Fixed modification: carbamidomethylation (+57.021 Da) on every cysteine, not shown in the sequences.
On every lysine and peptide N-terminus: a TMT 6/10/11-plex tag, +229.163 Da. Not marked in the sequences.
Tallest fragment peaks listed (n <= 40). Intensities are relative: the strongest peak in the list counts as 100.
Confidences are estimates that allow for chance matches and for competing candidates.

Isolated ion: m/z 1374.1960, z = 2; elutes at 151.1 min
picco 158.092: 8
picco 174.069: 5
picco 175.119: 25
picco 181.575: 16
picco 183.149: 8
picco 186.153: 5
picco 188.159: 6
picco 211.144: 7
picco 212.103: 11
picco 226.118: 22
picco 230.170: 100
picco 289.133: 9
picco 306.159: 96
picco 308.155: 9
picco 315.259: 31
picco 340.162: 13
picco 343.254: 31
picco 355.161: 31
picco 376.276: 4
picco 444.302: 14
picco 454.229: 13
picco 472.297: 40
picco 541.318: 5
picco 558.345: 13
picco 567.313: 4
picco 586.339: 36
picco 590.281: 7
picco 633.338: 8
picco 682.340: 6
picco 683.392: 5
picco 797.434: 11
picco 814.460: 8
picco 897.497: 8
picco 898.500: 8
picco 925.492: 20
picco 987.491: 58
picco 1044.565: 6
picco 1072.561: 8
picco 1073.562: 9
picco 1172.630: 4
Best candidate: IENPNQFVPLYTDPQEVLDMR
Est. probability: 0.99
Modifications: only the fixed ones | Precursor mass error: -2.4 ppm | Bond coverage: 11 of 20 | Protein's organism: Mus musculus | Observed mass: 2746.377 Da | Order not fixed by the main ion series: V8-D13, P14-E16, V17-D19
What each peak is: 230.170 -> whole tag, 306.159 -> y2, 987.491 -> y8, 472.297 -> b2, 586.339 -> b3, 355.161 -> int PQE, 315.259 -> a1, 343.254 -> b1, 175.119 -> y1, 226.118 -> int PQ, 925.492 -> b6, 444.302 -> a2, 454.229 -> int PQEV, 558.345 -> a3, 340.162 -> int PNQ, 797.434 -> b5, 212.103 -> int NP, 1073.562 -> b7 iso1, 289.133 -> y2-NH3, 1072.561 -> b7, 633.338 -> y5, 898.500 -> a6 iso1, 183.149 -> int PL-CO, 158.092 -> y1-NH3, 897.497 -> a6, 211.144 -> int PL, 590.281 -> int PLYTD, 1044.565 -> a7, 682.340 -> int PQEVLD, 683.392 -> b4, 567.313 -> int PQEVL

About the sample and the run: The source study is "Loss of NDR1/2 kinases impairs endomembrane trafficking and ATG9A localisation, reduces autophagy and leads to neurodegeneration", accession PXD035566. Sample: Mus musculus. Experimental condition: strain: C57BL/6J background; material: hippocampus; time: postnatal day 20; extract: total proteome (phospho-enrichment flow-through), high-pH reversed-phase fraction; tmt mix: 5 control and 5 Ndr1/2 double knockout hippocampi; fraction: high-pH fraction 4. For digestion, trypsin was used. These are HCD spectra acquired on Orbitrap Eclipse.